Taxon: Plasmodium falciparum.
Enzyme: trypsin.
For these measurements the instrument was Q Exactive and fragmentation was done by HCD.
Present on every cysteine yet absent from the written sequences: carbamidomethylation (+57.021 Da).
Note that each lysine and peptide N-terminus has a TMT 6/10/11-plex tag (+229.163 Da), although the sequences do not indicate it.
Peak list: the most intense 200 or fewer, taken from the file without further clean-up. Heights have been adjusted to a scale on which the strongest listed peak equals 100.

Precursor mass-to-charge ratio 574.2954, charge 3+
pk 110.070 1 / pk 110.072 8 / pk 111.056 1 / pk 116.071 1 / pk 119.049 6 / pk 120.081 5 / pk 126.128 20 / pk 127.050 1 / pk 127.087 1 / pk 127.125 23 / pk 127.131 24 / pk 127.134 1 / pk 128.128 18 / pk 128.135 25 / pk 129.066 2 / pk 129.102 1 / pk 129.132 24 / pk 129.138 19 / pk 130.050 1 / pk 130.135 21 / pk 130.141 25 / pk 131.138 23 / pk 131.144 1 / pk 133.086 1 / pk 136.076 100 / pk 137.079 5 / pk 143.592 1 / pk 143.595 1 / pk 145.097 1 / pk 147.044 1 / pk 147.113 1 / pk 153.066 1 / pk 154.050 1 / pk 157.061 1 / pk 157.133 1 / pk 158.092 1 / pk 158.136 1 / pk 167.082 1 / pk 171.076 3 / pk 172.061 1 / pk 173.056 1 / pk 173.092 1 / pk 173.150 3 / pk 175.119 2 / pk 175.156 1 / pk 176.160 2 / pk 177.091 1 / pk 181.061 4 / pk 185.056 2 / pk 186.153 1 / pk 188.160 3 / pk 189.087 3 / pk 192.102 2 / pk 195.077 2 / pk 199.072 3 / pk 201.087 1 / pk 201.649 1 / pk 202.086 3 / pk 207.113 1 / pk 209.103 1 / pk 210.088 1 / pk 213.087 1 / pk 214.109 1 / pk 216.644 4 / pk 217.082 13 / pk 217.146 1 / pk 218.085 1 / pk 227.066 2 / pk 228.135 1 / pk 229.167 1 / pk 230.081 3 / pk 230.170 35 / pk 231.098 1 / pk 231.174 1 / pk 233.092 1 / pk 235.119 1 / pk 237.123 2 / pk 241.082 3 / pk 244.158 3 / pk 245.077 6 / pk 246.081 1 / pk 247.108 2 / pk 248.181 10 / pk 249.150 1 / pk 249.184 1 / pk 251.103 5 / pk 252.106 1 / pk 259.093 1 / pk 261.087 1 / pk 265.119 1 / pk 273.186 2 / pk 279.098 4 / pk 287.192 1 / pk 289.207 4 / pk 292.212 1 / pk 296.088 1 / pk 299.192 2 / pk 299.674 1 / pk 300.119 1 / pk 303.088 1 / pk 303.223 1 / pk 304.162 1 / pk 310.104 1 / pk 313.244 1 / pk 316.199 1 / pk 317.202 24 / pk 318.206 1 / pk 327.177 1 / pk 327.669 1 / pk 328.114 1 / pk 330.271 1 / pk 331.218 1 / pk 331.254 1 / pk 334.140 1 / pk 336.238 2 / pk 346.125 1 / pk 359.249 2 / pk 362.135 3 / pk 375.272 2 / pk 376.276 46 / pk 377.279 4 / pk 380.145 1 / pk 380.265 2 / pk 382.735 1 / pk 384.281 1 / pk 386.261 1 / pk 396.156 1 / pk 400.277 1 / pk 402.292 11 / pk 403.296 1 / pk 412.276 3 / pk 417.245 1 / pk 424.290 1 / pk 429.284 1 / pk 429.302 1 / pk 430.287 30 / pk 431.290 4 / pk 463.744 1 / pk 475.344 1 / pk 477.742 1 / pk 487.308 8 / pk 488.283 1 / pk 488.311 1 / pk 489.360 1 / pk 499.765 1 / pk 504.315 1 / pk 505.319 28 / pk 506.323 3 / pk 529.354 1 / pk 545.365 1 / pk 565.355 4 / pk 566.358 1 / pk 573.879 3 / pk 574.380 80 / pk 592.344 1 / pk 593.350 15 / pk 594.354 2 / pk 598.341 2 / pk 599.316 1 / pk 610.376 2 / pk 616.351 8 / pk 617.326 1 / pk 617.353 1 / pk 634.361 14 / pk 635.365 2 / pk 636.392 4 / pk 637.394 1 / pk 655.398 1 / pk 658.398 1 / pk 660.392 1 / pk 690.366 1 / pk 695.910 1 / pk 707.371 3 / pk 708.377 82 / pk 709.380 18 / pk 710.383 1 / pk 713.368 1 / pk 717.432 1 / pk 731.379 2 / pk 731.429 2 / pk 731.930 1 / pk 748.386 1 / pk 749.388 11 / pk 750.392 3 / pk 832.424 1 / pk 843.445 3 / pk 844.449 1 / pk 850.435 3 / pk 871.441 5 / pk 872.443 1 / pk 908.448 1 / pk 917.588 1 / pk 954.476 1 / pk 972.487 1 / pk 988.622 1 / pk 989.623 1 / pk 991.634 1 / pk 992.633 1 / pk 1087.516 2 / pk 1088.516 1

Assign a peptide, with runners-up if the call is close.
SIYDYTDEEK
How sure: secure

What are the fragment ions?
126.128 = tag reporter | 127.125 = tag reporter | 127.131 = tag reporter | 127.134 = tag reporter | 128.128 = tag reporter | 128.135 = tag reporter | 129.132 = tag reporter | 129.138 = tag reporter | 130.135 = tag reporter | 130.141 = tag reporter | 131.138 = tag reporter | 131.144 = tag reporter | 136.076 = Y immonium | 137.079 = Y immonium+i | 189.087 = int(TD-CO) | 199.072 = int(TD-H2O) | 217.082 = int(TD) | 218.085 = int(TD)+i | 227.066 = int(DE-H2O) | 230.170 = whole tag | 231.098 = int(EE-CO) | 231.174 = whole tag+i | 237.123 = int(YT-CO) | 241.082 = int(EE-H2O) | 244.158 = y2-H2O²⁺ | 245.077 = int(DE) | 246.081 = int(DE)+i | 247.108 = int(YT-H2O) | 251.103 = int(YD-CO) | 252.106 = int(YD-CO)+i | 259.093 = int(EE) | 265.119 = int(YT) | 279.098 = int(YD) | 289.207 = a1 | 317.202 = b1 | 318.206 = b1+i | 328.114 = int(TDE-H2O) | 346.125 = int(TDE) | 359.249 = y1-NH3 | 362.135 = int(DYT-H2O) | 376.276 = y1 | 377.279 = y1+i | 380.145 = int(DYT) | 402.292 = a2 | 403.296 = a2+i | 412.276 = b2-H2O | 430.287 = b2 | 431.290 = b2+i | 487.308 = y2-H2O | 488.311 = y2-H2O+i | 505.319 = y2 | 506.323 = y2+i | 565.355 = a3 | 566.358 = a3+i | 593.350 = b3 | 594.354 = b3+i | 616.351 = y3-H2O | 617.353 = y3-H2O+i | 634.361 = y3 | 635.365 = y3+i | 690.366 = b4-H2O | 708.377 = b4 | 709.380 = b4+i | 710.383 = b4+2i | 731.379 = y4-H2O | 749.388 = y4 | 750.392 = y4+i | 832.424 = y5-H2O | 843.445 = a5 | 844.449 = a5+i | 850.435 = y5 | 871.441 = b5 | 872.443 = b5+i | 954.476 = b6-H2O | 972.487 = b6 | 1087.516 = b7 | 1088.516 = b7+i

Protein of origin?
Peptidyl-prolyl cis-trans isomerase FKBP35 (FKBP35, Q8I4V8), residues 131 to 140.

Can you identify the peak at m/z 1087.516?
The peak at m/z 1087.516 is assigned to b7, which represents the first 7 residues (SIYDYTD), charge 1+.

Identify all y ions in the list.
y1, y2, y3, y4 and y5.